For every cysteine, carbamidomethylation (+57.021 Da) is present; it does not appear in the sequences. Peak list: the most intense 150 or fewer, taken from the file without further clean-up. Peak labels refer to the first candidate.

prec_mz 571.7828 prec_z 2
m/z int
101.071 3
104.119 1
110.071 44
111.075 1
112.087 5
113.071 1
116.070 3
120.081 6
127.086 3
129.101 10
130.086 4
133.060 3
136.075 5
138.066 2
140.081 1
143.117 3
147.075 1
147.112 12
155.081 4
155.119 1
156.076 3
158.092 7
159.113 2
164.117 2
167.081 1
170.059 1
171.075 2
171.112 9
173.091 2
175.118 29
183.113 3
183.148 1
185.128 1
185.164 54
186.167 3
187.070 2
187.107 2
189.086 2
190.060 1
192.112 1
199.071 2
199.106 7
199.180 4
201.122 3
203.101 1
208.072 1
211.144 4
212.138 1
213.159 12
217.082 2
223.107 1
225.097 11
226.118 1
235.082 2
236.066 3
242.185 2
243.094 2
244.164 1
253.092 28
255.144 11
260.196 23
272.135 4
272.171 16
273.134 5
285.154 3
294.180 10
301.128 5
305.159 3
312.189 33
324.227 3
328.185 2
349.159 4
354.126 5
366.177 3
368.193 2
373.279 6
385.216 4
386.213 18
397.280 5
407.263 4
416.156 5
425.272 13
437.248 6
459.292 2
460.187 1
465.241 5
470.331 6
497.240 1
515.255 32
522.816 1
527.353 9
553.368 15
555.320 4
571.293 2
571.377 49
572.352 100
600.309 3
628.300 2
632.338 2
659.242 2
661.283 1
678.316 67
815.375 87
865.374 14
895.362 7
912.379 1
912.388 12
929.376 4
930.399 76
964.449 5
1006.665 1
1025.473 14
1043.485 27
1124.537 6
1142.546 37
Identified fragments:
- y6, 815.375
- y7, 930.399
- y5, 678.316
- a2, 185.164
- immonium H, 110.071
- parent, 1142.546
- y4, 515.255
- y1, 175.118
- internal DH, 253.092
- y8, 1043.485
- y3, 386.213
- y2, 272.171
- y8-18, 1025.473
- y7-18, 912.388
- b2, 213.159
- y2-17, 255.144
- internal DH-28, 225.097
- y1-17, 158.092
- a4, 437.248
- b4, 465.241
- internal DHY, 416.156
- immonium R-17, 112.087
- internal HY-28, 273.134
- immonium Y, 136.075
- internal HY, 301.128
- internal LDH, 366.177
- a5, 600.309
- a2+i, 186.167
- b3, 328.185
- b5, 628.300
- immonium H+i, 111.075
- y4-18, 497.240
Candidate: VLDHYENPR - about even; else VIDHYENPR - less likely

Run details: For digestion, trypsin was used. Acquired on Q Exactive. Fragment m/z values are singly charged equivalents where a charge could be assigned, and as recorded otherwise.